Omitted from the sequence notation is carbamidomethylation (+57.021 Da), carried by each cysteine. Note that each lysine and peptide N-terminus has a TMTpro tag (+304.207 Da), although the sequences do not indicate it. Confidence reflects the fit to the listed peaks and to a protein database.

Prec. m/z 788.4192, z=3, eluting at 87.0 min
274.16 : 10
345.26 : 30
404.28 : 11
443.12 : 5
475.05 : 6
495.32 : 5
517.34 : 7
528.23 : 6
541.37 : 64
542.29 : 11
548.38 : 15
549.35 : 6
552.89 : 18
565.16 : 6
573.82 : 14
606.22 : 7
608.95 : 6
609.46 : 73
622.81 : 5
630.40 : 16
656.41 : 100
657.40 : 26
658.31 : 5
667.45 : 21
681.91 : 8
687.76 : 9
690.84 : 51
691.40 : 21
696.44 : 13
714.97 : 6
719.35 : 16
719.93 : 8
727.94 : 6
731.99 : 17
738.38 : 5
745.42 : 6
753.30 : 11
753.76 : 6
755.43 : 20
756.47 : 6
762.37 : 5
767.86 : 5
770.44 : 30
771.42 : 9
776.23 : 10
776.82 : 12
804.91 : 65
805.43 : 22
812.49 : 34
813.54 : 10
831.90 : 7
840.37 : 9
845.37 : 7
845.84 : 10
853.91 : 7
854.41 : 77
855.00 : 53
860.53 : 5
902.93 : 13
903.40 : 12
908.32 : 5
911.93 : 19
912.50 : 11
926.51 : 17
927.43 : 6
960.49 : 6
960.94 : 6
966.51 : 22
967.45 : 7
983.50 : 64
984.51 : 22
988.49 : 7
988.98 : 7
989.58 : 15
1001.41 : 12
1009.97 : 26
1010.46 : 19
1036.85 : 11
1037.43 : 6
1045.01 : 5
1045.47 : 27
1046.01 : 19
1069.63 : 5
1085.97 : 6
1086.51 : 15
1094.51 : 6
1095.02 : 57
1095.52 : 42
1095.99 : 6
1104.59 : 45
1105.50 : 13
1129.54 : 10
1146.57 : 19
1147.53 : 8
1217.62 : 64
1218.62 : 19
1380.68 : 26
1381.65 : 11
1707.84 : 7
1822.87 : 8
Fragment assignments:
274.16,y2 +VR
345.26,y3 +A
541.37,y5 +PV
656.41,y6 +D
755.43,y7 +V
812.49,y8 +G
926.51,y9 +N
983.50,y10 +G
1146.57,y11 +Y
573.82,y11 2+
687.76,y13 2+ +DL
404.28,b1 +V
517.34,b2 +L
745.42,b4 +LD
860.53,b5 +D
989.58,b6 +E
495.32,b6 2+
1104.59,b7 +D
552.89,b7 2+
1217.62,b8 +L
609.46,b8 2+
1380.68,b9 +Y
690.84,b9 2+
719.35,b10 2+ +G
776.82,b11 2+ +N
804.91,b12 2+ +G
1707.84,b13 +V
854.41,b13 2+
1822.87,b14 +D
911.93,b14 2+
960.49,b15 2+ +P
1009.97,b16 2+ +V
1045.47,b17 2+ +A
1095.02,b18 2+ +V
738.38,y7-NH3
966.51,y10-NH3
1129.54,y11-NH3
681.91,b9-H2O 2+
845.37,b13-H2O 2+
902.93,b14-H2O 2+
630.40,y12 2+ or b3
542.29,y5 isotope
657.40,y6 isotope
756.47,y7 isotope
813.54,y8 isotope
927.43,y9 isotope
967.45,y10-NH3 isotope
984.51,y10 isotope
1105.50,b7 isotope
1147.53,y11 isotope
1218.62,b8 isotope
1381.65,b9 isotope
Top hit: VLLDDEDLYGNGVDPVAVR - high
Elemental formula: C98[13C]7H168N24[15N]2O35
Monoisotopic mass: 2362.2341 Da
Intensity explained: 70%
Protein match: Phosphate transport ATP-binding protein PstB (KY5_3812, A0A291QAK4)
Protein positions: 66-84
Precursor neutral mass: 2362.236 Da
Order not shown by the fragments: L3-D4

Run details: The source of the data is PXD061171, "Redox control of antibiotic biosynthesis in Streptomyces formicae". The biological material was derived from Streptomyces formicae. The sample: material: whole-cell biomass; medium: SFM agar; time: 5 days growth. Digested with trypsin. MS/MS on Orbitrap Eclipse, fragmentation by CID. The fragment scans are low resolution (about ±0.5 m/z).